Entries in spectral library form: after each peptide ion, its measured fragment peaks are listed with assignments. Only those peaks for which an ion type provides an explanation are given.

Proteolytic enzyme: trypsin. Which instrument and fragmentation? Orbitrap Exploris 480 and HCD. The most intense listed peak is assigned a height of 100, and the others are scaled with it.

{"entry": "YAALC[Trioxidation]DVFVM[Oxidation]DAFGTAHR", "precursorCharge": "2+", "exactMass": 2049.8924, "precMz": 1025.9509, "peaks": {"120.081": [14, "Imm-F"], "136.076": [18, "Imm-Y"], "175.119": [22, "y1"], "235.108": [27, "b2"], "306.145": [65, "b3"], "312.177": [11, "y2"], "383.215": [16, "y3"], "391.234": [19, "a4"], "419.229": [41, "b4"], "451.150": [22, "int(ALC[Trioxidation]D)"], "484.263": [9, "y4"], "541.284": [50, "y5"], "560.764": [8, "y10^2"], "634.298": [32, "y11^2"], "683.832": [12, "y12^2"], "685.250": [88, "b6"], "688.352": [35, "y6"], "741.344": [15, "y13^2"], "759.390": [38, "y7"], "784.315": [19, "b7"], "816.839": [9, "y14^2"], "874.416": [44, "y8"], "957.453": [37, "y9-64"], "1021.451": [75, "y9"], "1056.521": [34, "y10-64"], "1120.521": [67, "y10"], "1203.590": [51, "y11-64"], "1267.589": [100, "y11"], "1366.661": [16, "y12"], "1481.685": [9, "y13"], "1632.677": [9, "y14"]}}
Estimated probability: 90%